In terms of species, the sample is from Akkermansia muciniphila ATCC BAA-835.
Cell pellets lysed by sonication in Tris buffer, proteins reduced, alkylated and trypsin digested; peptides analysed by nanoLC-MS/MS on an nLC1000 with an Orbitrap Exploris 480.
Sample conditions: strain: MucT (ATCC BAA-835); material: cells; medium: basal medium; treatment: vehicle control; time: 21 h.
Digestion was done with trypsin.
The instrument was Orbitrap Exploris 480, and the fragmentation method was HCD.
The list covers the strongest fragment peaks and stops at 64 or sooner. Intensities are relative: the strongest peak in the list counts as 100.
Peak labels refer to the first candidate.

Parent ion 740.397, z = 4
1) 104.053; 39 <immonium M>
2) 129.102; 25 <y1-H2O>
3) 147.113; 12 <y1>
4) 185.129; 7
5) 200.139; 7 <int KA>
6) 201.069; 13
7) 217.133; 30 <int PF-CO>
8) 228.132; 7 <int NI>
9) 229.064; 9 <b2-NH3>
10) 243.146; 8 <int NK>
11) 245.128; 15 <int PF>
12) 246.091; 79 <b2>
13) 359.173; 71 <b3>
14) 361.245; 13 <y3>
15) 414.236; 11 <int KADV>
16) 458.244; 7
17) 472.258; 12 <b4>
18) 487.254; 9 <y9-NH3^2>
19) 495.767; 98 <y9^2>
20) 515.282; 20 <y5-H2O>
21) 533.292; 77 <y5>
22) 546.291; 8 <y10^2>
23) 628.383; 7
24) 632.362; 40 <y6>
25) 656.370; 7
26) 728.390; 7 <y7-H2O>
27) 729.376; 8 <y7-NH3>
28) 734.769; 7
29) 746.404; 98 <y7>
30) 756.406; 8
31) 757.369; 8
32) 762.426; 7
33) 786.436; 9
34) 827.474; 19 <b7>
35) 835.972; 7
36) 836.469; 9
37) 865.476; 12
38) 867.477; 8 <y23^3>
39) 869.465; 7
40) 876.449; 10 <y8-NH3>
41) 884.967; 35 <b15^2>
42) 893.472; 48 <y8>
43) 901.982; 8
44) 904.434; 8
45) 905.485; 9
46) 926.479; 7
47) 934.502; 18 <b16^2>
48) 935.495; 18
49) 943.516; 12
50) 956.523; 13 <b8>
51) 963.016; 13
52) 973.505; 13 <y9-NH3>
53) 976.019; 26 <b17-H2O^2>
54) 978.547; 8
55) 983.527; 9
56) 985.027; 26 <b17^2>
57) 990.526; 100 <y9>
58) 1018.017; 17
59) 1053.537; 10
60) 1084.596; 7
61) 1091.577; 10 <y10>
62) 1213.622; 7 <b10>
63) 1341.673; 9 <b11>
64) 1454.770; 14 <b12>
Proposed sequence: MNIINKIEQEQLKADVTPFNVGDTIK 0.99
Theoretical neutral mass: 2957.5532 Da
Explained intensity: 81%
Bonds covered: 17 of 25
Protein: Large ribosomal subunit protein bL19 (rplS, B2UM93)
Order not fixed by the main ion series: M1-N2, N5-I7, Q9-E10, K13-D15, G22-D23, T24-I25